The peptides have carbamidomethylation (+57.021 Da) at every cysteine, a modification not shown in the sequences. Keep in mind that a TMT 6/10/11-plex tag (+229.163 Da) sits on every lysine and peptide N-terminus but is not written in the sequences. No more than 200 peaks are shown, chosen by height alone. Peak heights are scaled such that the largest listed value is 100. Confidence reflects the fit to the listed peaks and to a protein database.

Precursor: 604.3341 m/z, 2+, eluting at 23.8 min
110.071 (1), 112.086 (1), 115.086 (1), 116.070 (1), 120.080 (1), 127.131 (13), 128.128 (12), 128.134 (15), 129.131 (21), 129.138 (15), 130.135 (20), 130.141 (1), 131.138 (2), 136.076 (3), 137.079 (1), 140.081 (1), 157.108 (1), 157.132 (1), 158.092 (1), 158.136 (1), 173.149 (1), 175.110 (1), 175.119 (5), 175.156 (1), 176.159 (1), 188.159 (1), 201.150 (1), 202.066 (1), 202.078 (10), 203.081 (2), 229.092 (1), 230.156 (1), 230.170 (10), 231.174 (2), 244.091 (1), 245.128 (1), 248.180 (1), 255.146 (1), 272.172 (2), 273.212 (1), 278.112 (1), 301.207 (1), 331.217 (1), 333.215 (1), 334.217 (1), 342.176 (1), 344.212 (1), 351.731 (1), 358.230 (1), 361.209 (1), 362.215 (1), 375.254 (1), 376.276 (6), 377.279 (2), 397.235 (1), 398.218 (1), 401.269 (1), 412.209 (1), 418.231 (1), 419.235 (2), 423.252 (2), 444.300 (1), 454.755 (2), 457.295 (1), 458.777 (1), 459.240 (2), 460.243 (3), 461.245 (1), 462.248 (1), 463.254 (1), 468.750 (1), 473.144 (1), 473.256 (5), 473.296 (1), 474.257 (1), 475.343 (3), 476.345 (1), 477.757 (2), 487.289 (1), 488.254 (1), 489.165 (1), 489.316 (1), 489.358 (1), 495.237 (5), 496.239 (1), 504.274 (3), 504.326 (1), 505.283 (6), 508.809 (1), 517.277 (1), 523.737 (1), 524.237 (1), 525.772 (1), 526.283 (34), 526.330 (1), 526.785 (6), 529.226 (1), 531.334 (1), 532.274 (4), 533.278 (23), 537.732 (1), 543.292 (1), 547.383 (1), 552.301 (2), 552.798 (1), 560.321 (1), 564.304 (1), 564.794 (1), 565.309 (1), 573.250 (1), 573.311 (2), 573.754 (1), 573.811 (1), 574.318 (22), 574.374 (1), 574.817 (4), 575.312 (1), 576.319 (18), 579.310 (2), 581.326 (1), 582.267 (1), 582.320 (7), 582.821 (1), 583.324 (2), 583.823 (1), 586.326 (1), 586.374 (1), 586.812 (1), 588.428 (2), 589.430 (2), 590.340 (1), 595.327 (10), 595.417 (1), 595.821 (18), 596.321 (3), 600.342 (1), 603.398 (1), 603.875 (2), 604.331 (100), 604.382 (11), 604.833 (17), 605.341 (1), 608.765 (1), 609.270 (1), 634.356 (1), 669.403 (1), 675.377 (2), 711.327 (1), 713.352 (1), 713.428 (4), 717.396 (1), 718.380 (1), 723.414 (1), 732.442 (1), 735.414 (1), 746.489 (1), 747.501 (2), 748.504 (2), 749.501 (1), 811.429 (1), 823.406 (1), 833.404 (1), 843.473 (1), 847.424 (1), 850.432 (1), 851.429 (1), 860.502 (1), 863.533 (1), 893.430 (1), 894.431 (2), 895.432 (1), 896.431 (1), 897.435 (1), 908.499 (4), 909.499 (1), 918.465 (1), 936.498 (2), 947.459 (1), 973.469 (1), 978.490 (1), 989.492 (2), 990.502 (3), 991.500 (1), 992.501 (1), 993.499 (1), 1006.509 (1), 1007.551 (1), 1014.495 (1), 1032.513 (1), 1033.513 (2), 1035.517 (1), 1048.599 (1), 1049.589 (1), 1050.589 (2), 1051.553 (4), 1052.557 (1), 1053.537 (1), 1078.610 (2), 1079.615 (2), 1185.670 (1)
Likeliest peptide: AGDITGGLPR with a sodium ion in place of a proton (+21.982 Da); the site is not settled
Chance of being right: 75%
Neutral mass: 1206.654 Da
Assigned peaks: immonium R-NH3 (112.09), reporter ion (127.13), reporter ion (128.13), reporter ion (128.13), reporter ion (129.13), reporter ion (129.14), reporter ion (130.14), reporter ion (130.14), reporter ion (131.14), y1-H2O (157.11), y1-NH3 (158.09), y1 (175.12), tag ion (230.17), tag ion isotope (231.17), y2-NH3 (255.15), y2 (272.17), a1 (273.21), b1 (301.21), b2 (358.23), b3 (495.24), b3 isotope (496.24), p-H2O^2 (595.33), p-NH3^2 (595.82), p-NH3^2 isotope (596.32), y6 (600.34), p^2 (604.33), p^2 isotope (604.83), y7 (713.43), b7 (823.41), y8-NH3 (833.40), y8 (850.43), y8 isotope (851.43), a8 (908.50), a8 isotope (909.50), b8 (936.50)

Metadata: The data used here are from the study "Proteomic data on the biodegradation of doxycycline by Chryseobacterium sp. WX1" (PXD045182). The sample originates from Chryseobacterium sp. P567. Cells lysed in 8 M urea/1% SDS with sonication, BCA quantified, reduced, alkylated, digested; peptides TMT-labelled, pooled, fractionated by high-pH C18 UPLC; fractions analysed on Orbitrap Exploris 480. Conditions of this sample: strain: WX1; material: cells; time: 24 h; medium: doxycycline degradation medium. Proteins were proteolysed with trypsin. Acquisition: HCD on Orbitrap Exploris 480.